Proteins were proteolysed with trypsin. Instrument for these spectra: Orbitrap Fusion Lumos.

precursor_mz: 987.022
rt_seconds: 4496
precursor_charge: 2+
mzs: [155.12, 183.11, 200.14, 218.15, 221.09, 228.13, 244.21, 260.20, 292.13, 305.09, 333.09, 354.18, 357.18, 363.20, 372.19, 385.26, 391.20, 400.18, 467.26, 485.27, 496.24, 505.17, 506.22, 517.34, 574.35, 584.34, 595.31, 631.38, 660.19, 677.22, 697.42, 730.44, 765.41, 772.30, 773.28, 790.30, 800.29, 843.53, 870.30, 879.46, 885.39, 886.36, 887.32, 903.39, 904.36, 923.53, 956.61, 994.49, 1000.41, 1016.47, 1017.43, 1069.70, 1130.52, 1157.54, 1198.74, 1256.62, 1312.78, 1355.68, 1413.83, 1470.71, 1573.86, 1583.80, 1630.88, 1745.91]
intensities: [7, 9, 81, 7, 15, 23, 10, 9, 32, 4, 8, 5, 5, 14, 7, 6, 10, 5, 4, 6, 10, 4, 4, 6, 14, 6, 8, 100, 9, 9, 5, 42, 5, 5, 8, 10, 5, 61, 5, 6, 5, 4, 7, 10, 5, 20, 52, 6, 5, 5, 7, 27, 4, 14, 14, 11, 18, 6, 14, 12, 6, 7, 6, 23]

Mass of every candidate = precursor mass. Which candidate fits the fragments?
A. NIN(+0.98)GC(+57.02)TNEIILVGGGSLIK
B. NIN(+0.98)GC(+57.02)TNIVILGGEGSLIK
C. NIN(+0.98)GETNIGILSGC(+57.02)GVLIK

Candidate A. b and y ion matches: 18 for A, 10 for B and 6 for C.

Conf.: high
Peak annotations: y2 +IK at 260.20 | y5 +GSL at 517.34 | y6 +G at 574.35 | y7 +G at 631.38 | y8 +V at 730.44 | y9 +L at 843.53 | y10 +I at 956.61 | y11 +I at 1069.70 | y12 +E at 1198.74 | y13 +N at 1312.78 | y14 +T at 1413.83 | y15 +C(+57.02) at 1573.86 | y16 +G at 1630.88 | y17 +N(+0.98) at 1745.91 | b2 +NI at 228.13 | b4 +N(+0.98)G at 400.18 | b9 at 1017.43 | b10 +I at 1130.52 | b8-NH3 at 887.32 | b9-NH3 at 1000.41 | a2 at 200.14 | a4 at 372.19 | int N(+0.98)GC(+57.02) at 333.09 | int NEI at 357.18 | int C(+57.02)TNE at 505.17